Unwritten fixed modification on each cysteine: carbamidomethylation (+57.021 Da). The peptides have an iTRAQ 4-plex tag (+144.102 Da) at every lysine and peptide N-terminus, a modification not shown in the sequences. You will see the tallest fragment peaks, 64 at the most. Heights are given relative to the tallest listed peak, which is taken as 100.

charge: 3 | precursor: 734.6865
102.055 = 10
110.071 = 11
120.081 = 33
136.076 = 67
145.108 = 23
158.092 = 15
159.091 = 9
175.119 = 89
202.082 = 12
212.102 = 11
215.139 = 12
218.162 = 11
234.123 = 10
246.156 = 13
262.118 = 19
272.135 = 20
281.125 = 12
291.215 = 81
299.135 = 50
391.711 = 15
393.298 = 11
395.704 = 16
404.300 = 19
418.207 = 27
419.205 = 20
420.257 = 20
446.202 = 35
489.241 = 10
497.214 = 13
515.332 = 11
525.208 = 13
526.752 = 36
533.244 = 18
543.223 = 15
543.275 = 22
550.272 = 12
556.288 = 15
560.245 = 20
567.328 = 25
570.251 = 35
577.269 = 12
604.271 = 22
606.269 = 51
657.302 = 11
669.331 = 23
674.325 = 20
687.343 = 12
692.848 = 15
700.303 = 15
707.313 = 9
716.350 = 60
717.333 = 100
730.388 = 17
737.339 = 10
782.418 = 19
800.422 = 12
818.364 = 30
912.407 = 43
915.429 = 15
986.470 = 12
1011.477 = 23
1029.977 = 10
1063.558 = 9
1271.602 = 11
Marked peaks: -
Candidate sequences: unidentified
Observed mass: 2201.038 Da

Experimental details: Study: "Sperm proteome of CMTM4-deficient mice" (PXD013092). The sample was prepared from Mus musculus. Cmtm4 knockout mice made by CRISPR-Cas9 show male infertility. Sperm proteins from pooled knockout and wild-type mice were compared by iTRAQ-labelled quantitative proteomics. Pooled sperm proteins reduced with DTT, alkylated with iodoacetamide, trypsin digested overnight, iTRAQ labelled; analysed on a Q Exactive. Recorded for this sample: material: sperm; itraq mix: Cmtm4 knockout and wild type. Proteolysis: trypsin. What were the spectra measured on? Q Exactive.